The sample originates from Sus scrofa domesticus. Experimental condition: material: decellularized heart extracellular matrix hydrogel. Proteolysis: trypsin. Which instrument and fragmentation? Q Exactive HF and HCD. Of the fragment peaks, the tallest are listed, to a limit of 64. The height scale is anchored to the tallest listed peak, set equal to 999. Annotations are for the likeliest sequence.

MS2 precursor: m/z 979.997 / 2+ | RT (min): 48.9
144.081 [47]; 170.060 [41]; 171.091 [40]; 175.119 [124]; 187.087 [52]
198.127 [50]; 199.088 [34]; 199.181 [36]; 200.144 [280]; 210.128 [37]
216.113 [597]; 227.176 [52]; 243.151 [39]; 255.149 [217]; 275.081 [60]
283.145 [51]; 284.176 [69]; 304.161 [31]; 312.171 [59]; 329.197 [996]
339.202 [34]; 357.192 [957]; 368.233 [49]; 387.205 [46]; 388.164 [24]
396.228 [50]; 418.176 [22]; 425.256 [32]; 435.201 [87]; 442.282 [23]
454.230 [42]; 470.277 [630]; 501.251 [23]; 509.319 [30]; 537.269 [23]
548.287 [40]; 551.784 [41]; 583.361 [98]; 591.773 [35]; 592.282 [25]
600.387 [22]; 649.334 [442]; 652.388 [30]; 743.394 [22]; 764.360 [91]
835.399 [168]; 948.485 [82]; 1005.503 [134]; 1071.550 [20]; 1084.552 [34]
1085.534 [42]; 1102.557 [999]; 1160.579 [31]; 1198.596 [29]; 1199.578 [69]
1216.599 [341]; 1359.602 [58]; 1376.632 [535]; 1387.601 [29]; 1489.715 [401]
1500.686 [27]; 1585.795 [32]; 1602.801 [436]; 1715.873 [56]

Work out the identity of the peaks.
175.119 (y1), 304.161 (y2), 435.201 (y3), 548.287 (y4), 649.334 (y5), 764.360 (y6), 835.399 (y7), 948.485 (y8), 1005.503 (y9), 1102.557 (y10), 551.784 (y10++), 1216.599 (y11), 1376.632 (y12), 1489.715 (y13), 1602.801 (y14), 1715.873 (y15), 357.192 (b2), 470.277 (b3), 583.361 (b4), 743.394 (b5), 418.176 (y3-NH3), 1084.552 (y10-H2O), 1085.534 (y10-NH3), 1198.596 (y11-H2O), 1199.578 (y11-NH3), 1359.602 (y12-NH3), 216.113 (a1), 329.197 (a2), 442.282 (a3), 199.181 (internal-LL-CO), 227.176 (internal-LL), 275.081 (internal-C[Carbamidomethyl]N), 339.202 (internal-PGLA), 387.205 (internal-LLC[Carbamidomethyl]), 388.164 (internal-LC[Carbamidomethyl]N), 454.230 (internal-PGLAD), 501.251 (internal-LLC[Carbamidomethyl]N)

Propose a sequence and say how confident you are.
[Carbamidomethyl]-WLLLC[Carbamidomethyl]NPGLADTIMER
Match confidence: good

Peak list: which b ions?
b2, b3, b4 and b5.